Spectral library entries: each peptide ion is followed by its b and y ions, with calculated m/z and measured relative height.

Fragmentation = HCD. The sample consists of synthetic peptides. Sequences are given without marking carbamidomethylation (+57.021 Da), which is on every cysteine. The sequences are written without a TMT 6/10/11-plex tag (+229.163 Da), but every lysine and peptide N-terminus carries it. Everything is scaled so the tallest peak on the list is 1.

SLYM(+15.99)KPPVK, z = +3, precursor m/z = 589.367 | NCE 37
-----
> 286.7021, 0.050 (y3^2+)
> 317.2022, 0.380 (b1)
> 335.2285, 0.180 (y4^2+)
> 376.2757, 0.520 (y1)
> 430.2863, 0.330 (b2)
> 475.3441, 0.080 (y2)
> 513.8574, 0.170 (y5^2+)
> 549.3251, 0.180 (b5^2+)
> 572.3969, 0.400 (y3)
> 587.3751, 0.030 (y6^2+)
> 593.3496, 0.200 (b3)
> 597.8515, 0.020 (b6^2+)
> 668.9068, 0.020 (y7^2+)
> 669.4497, 1.000 (y4)
> 695.9120, 0.030 (b8^2+)
> 725.4488, 0.020 (y8^2+)
> 740.3850, 0.020 (b4)
> 1026.7075, 0.010 (y5)
-----

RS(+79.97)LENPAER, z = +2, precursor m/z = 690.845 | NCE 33
-----
> 175.1190, 1.000 (y1)
> 304.1616, 0.050 (y2)
> 386.2713, 0.570 (b1)
> 455.2233, 0.100 (b5^2+)
> 472.2514, 0.470 (y4)
> 503.7497, 0.030 (b6^2+)
> 539.2682, 0.060 (b7^2+)
> 586.2944, 0.600 (y5)
> 603.7895, 0.160 (b8^2+)
> 666.3538, 0.030 (b3)
> 795.3964, 0.230 (b4)
> 828.4210, 0.250 (y7)
> 909.4393, 0.120 (b5)
> 995.4194, 0.060 (y8)
> 1206.5718, 0.120 (b8)
-----

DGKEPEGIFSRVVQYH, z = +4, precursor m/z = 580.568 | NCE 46
-----
> 156.0768, 1.000 (y1)
> 319.1401, 0.080 (y2)
> 345.1971, 0.160 (b1)
> 380.2419, 0.070 (b3^2+)
> 444.7632, 0.260 (b4^2+)
> 493.2896, 0.030 (b5^2+)
> 557.8109, 0.120 (b6^2+)
> 558.9787, 0.150 (b11^3+)
> 586.3216, 0.330 (b7^2+)
> 625.0243, 0.070 (b13^3+)
> 642.8636, 0.130 (b8^2+)
> 667.7105, 0.070 (b14^3+)
> 716.3978, 0.050 (b9^2+)
> 759.9139, 0.040 (b10^2+)
> 887.4986, 0.040 (b12^2+)
> 888.5191, 0.030 (b4)
-----

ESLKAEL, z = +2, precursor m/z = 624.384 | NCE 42
-----
> 132.1019, 0.030 (y1)
> 261.1445, 0.020 (y2)
> 359.2128, 1.000 (b1)
> 446.2448, 0.860 (b2)
> 458.7970, 0.510 (b4^2+)
> 494.3156, 0.290 (b5^2+)
> 558.8369, 0.550 (b6^2+)
> 559.3289, 0.870 (b3)
> 689.4395, 0.360 (y4)
> 802.5236, 0.200 (y5)
> 889.5556, 0.350 (y6)
-----

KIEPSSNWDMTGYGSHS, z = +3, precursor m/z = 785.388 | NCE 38
-----
> 243.1088, 0.430 (y2)
> 294.2177, 0.140 (b1^2+)
> 330.1408, 0.070 (y3)
> 350.7597, 0.100 (b2^2+)
> 387.1623, 0.130 (y4)
> 415.2810, 0.410 (b3^2+)
> 463.8074, 0.070 (b4^2+)
> 507.3234, 0.110 (b5^2+)
> 550.2256, 0.060 (y5)
> 550.8394, 0.130 (b6^2+)
> 587.4281, 0.160 (b1)
> 607.2471, 0.080 (y6)
> 607.8609, 0.450 (b7^2+)
> 700.5121, 0.090 (b2)
> 700.9006, 0.100 (b8^2+)
> 708.2947, 0.060 (y7)
> 758.4140, 1.000 (b9^2+)
> 823.9343, 0.110 (b10^2+)
> 829.5547, 0.210 (b3)
> 839.3352, 0.040 (y8)
> 874.4581, 0.070 (b11^2+)
> 902.9688, 0.100 (b12^2+)
> 1100.6716, 0.030 (b6)
> 1214.7145, 0.070 (b7)
> 1515.8208, 0.020 (b9)
-----

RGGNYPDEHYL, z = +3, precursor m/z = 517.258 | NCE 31
-----
> 295.1652, 0.150 (y2)
> 307.6822, 0.010 (b4^2+)
> 387.1768, 0.010 (y6^2+)
> 389.2139, 0.030 (b5^2+)
> 432.2242, 0.020 (y3)
> 495.2538, 0.580 (b7^2+)
> 559.7750, 1.000 (b8^2+)
> 561.2667, 0.030 (y4)
> 628.3045, 0.560 (b9^2+)
> 709.8362, 0.010 (b10^2+)
> 773.3464, 0.020 (y6)
> 777.4205, 0.020 (b5)
> 989.5002, 0.040 (b7)
> 1118.5428, 0.100 (b8)
-----

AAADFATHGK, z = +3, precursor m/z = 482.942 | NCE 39
-----
> 285.6817, 0.450 (y3^2+)
> 301.2073, 0.090 (b1)
> 336.2055, 0.070 (y4^2+)
> 371.7241, 0.020 (y5^2+)
> 372.2444, 0.100 (b2)
> 376.2757, 0.120 (y1)
> 433.2972, 1.000 (y2)
> 443.2816, 0.100 (b3)
> 445.2583, 0.020 (y6^2+)
> 558.3085, 0.760 (b4)
> 570.3561, 0.220 (y3)
> 671.4038, 0.060 (y4)
> 705.3769, 0.220 (b5)
> 742.4409, 0.020 (y5)
> 776.4140, 0.120 (b6)
> 877.4617, 0.040 (b7)
-----

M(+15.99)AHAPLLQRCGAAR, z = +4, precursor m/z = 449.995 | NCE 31
-----
> 175.1190, 0.070 (y1)
> 293.1544, 0.470 (b3^2+)
> 328.6730, 0.090 (b4^2+)
> 374.2146, 0.020 (y4)
> 377.2056, 0.050 (b1)
> 381.2135, 0.160 (y10^3+)
> 409.7061, 0.040 (y7^2+)
> 433.7414, 0.020 (b6^2+)
> 448.2427, 0.100 (b2)
> 466.2482, 0.180 (y8^2+)
> 522.7902, 0.180 (y9^2+)
> 534.2453, 0.030 (y5)
> 571.3166, 1.000 (y10^2+)
> 585.3016, 0.090 (b3)
> 606.8351, 0.170 (y11^2+)
> 656.3387, 0.050 (b4)
-----

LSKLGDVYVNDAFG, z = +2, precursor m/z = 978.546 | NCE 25
-----
> 223.1077, 0.040 (y2)
> 294.1448, 0.010 (y3)
> 343.2543, 0.020 (b1)
> 430.2863, 0.020 (b2)
> 523.2147, 0.020 (y5)
> 586.3762, 0.120 (b7^2+)
> 622.2831, 0.020 (y6)
> 667.9078, 0.230 (b8^2+)
> 717.4421, 0.360 (b9^2+)
> 774.4635, 0.180 (b10^2+)
> 785.3464, 0.020 (y7)
> 787.5442, 0.030 (b3)
> 831.9770, 1.000 (b11^2+)
> 867.4955, 0.980 (b12^2+)
> 884.4149, 0.030 (y8)
> 900.6282, 0.050 (b4)
> 941.0297, 0.510 (b13^2+)
> 957.6497, 0.020 (b5)
> 1072.6766, 0.110 (b6)
> 1171.7451, 0.060 (b7)
> 1334.8083, 0.040 (b8)
> 1433.8768, 0.050 (b9)
-----